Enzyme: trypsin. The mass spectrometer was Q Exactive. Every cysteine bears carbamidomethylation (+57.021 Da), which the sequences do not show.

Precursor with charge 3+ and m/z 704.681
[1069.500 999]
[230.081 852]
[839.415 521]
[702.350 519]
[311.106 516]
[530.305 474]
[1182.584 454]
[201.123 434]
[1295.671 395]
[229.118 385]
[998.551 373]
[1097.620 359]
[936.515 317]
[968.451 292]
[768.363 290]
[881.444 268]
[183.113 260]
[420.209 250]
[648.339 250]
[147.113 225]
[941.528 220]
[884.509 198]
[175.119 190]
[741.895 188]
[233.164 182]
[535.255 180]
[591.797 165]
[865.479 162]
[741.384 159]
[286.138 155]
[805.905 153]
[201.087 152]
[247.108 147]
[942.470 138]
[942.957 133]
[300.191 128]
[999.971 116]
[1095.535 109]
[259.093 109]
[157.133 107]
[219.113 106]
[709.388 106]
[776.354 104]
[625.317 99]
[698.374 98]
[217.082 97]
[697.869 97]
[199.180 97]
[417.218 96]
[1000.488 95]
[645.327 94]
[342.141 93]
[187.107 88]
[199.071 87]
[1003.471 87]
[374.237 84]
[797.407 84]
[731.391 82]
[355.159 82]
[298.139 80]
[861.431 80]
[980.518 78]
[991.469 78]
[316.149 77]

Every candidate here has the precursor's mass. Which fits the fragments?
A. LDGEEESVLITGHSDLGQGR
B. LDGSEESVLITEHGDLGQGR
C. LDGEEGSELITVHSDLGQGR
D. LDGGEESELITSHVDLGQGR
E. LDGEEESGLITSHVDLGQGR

B, sequence LDGSEESVLITEHGDLGQGR.

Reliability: confident
What each peak is: y1 at 175.12; int. SV at 187.11; int. SE-H2O at 199.07; a2 at 201.12; int. SE at 217.08; b2 at 229.12; int. EE at 259.09; b3 at 286.14; int. ESV-H2O at 298.14; int. SVL at 300.19; int. ESV at 316.15; b4-H2O at 355.16; y4 at 417.22; y8²⁺ at 420.21; y5 at 530.31; y10²⁺ at 535.26; y11²⁺ at 591.80; y6 at 645.33; y12²⁺ at 648.34; y13²⁺ at 697.87; y13²⁺ isotope at 698.37; y7 at 702.35; y14²⁺ at 741.38; y15-NH3²⁺ at 797.41; y15²⁺ at 805.91; y8 at 839.42; y16-H2O²⁺ at 861.43; y18²⁺ at 942.47; y9 at 968.45; y19-NH3²⁺ at 991.47; y19²⁺ at 999.97; y10 at 1069.50; y11 at 1182.58; y12 at 1295.67